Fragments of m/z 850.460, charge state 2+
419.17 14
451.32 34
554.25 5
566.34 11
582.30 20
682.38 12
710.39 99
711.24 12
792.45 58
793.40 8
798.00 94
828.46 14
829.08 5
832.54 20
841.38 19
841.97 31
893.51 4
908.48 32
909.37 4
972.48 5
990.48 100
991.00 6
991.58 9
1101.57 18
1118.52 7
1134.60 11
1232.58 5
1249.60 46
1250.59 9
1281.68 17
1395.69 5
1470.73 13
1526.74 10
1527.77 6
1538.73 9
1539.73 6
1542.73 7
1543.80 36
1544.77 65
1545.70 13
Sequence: (+304.21)-NYQPTPEDK(+304.21), 99%
Modifications: a TMTpro tag on the N-terminus and a TMTpro tag on K9 | Molecular formula: C63[13C]14H120N14[15N]4O24 | Calculated monoisotopic mass: 1698.9074 Da | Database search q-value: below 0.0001 | From protein: Xylose isomerase (xylA, A0A291Q1V4) | Protein positions: 2-10 | Order not shown by the fragments: P6-E7
Peak assignments:
* 419.17 = b1
* 451.32 = y1
* 554.25 = a2
* 566.34 = y2
* 582.30 = b2
* 682.38 = a3
* 710.39 = b3
* 711.24 = b3 isotope
* 792.45 = y4
* 793.40 = y4 isotope
* 841.38 = precursor-18^2+
* 893.51 = y5
* 908.48 = b5
* 909.37 = b5 isotope
* 972.48 = y6-18
* 990.48 = y6
* 1101.57 = y7-17
* 1118.52 = y7
* 1134.60 = b7
* 1232.58 = b8-17
* 1249.60 = b8
* 1250.59 = b8 isotope
* 1281.68 = y8

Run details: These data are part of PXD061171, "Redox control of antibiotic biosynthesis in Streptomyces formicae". Sample species: Streptomyces formicae. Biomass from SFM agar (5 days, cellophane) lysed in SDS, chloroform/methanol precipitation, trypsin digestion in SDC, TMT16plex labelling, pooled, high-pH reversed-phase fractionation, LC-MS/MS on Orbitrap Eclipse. Proteolysis was carried out with trypsin. For these measurements the instrument was Orbitrap Eclipse and fragmentation was done by CID. The fragment scans are low resolution (about ±0.5 m/z).